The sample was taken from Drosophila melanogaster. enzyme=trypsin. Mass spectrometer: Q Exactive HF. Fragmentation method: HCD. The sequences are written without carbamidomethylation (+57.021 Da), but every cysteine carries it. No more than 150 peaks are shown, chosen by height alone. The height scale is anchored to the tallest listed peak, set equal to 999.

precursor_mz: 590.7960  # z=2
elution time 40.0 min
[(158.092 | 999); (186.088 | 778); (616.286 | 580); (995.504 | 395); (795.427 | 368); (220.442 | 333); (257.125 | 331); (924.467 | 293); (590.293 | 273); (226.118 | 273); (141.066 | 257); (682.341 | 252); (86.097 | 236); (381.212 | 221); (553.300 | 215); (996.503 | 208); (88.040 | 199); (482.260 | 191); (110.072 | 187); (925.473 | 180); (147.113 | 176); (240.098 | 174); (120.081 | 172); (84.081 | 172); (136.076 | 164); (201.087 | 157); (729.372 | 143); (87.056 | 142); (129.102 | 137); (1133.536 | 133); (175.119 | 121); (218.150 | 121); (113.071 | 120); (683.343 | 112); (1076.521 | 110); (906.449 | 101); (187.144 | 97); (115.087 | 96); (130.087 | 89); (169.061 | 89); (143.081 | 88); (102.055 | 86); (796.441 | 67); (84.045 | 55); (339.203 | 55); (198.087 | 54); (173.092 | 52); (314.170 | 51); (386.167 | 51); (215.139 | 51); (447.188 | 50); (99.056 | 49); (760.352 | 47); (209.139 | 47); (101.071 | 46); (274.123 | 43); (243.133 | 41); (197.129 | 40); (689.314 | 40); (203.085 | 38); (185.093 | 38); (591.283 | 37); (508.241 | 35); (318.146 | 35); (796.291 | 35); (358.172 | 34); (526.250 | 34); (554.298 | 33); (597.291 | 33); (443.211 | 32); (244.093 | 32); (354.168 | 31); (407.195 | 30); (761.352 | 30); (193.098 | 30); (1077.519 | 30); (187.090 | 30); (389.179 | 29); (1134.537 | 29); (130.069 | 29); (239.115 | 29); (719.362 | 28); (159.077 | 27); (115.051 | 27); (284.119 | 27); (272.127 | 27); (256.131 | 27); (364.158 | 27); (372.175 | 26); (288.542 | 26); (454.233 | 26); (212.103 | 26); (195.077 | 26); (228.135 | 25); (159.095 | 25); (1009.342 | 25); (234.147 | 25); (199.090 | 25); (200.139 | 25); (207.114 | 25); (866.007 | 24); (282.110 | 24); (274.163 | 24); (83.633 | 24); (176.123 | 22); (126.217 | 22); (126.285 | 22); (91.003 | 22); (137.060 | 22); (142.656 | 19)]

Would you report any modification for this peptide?
No, none to report.

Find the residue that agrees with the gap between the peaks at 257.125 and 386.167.
They sit 129.042 apart, and that matches glutamate (E) (residue mass 129.043).

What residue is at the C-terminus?
Lysine, K.

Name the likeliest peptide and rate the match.
1. NAAELEATYAK (confidence 0.99)

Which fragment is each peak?
84.05 (immonium E-H2O) | 84.08 (immonium K-NH3) | 86.10 (immonium L/I) | 87.06 (a1) | 102.06 (immonium E) | 115.09 (internal AA-CO) | 129.10 (y1-H2O) | 130.09 (y1-NH3) | 136.08 (immonium Y) | 143.08 (internal AA) | 147.11 (y1) | 158.09 (a2) | 159.10 (a2 M+1) | 169.06 (b2-NH3) | 173.09 (internal AT) | 186.09 (b2) | 187.09 (b2 M+1) | 200.14 (y2-H2O) | 201.09 (internal AE) | 215.14 (internal EL-CO) | 218.15 (y2) | 239.12 (b3-H2O) | 240.10 (b3-NH3) | 243.13 (internal EL) | 257.13 (b3) | 314.17 (internal AEL) | 354.17 (internal ELE-H2O) | 358.17 (a4) | 372.18 (internal ELE) | 381.21 (y3) | 386.17 (b4) | 407.20 (internal ATYA) | 443.21 (internal AELE) | 482.26 (y4) | 553.30 (y5) | 554.30 (y5 M+1) | 682.34 (y6) | 683.34 (y6 M+1) | 795.43 (y7) | 906.45 (y8-H2O) | 924.47 (y8) | 925.47 (y8 M+1) | 995.50 (y9) | 996.50 (y9 M+1)